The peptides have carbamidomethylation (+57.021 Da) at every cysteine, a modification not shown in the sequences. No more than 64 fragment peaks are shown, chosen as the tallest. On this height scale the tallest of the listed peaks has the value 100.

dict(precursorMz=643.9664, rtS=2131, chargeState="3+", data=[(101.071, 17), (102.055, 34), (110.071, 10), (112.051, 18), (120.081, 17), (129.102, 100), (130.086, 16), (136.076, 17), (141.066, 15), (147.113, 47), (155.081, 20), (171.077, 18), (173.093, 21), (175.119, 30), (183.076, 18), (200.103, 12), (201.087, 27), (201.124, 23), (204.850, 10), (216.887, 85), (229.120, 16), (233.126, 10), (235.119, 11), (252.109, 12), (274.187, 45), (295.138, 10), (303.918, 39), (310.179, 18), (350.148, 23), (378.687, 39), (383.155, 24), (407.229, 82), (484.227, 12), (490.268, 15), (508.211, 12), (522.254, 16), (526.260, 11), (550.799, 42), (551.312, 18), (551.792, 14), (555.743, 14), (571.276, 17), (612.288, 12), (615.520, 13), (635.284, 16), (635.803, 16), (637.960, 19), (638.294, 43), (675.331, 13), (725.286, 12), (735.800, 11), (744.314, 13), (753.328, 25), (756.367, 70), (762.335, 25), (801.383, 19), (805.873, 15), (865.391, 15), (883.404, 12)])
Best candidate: EAEAAKATEDGTPHDPYK 90%
Chemical formula: C82H124N22O32
Monoisotopic mass: 1928.8752 Da
Precursor error: +1.1 ppm
Protein: Oxysterol-binding protein 1 (Osbp, Q3B7Z2)
Position in protein: 749-766
Protein's organism: Mus musculus
Measured neutral mass: 1928.877 Da
Residues the ladder does not order: E1-A2, E3-T12, P13-H14
Ion assignments: {"102.055": "a1+", "110.071": "Imm-H", "129.102": "y1-H2O+", "130.086": "y1-NH3+", "136.076": "Imm-Y", "147.113": "y1+", "173.093": "a2+", "183.076": "b2-H2O+", "201.087": "b2+", "235.119": "internal PH", "310.179": "y2+", "350.148": "internal PHD", "378.687": "y6++", "383.155": "b4-H2O+", "407.229": "y3+", "522.254": "y4+", "637.960": "p-H2O+++", "638.294": "p-NH3+++", "753.328": "b15-H2O++", "756.367": "y6+", "762.335": "b15++"}

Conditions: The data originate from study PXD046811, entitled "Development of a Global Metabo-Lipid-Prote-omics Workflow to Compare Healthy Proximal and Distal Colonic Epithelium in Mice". Derived from Mus musculus. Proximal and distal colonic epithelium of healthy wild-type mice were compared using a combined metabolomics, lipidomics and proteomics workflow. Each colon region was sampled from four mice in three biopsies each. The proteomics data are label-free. Experimental condition: genotype: wild type; health: healthy. Digestion: trypsin. Spectra were recorded on Q Exactive HF-X using HCD fragmentation.